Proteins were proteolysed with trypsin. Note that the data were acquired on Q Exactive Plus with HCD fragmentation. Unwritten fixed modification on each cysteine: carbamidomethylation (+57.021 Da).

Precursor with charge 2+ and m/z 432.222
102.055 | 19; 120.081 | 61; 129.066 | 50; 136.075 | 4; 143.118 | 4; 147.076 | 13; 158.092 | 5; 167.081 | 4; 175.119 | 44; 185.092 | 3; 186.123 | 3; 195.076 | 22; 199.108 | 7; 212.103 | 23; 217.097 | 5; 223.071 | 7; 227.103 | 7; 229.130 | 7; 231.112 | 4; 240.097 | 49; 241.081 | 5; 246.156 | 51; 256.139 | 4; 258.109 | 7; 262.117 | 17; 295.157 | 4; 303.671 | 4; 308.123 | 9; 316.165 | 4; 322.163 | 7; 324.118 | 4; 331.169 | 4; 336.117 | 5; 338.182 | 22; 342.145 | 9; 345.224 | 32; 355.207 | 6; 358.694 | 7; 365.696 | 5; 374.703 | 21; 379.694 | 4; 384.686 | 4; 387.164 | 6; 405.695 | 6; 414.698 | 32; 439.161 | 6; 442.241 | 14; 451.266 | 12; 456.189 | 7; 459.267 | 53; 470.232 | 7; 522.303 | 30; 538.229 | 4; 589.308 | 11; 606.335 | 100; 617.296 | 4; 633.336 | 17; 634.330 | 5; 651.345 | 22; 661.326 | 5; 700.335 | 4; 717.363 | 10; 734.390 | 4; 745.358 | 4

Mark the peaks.
102.055 a1 | 120.081 Imm-F | 158.092 y1-NH3 | 175.119 y1 | 229.130 y2-NH3 | 240.097 b2-H2O | 241.081 b2-NH3 | 246.156 y2 | 258.109 b2 | 262.117 int FN | 295.157 y5-NH3 2+ | 303.671 y5 2+ | 345.224 y3 | 387.164 b3-H2O | 442.241 y4-NH3 | 459.267 y4 | 589.308 y5-NH3 | 606.335 y5 | 717.363 y6-NH3 | 734.390 y6

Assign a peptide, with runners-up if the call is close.
1. EQFNVAR	near certain

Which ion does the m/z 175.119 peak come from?
For m/z 175.119, the assignment is y1: the last residue (R), charge 1+.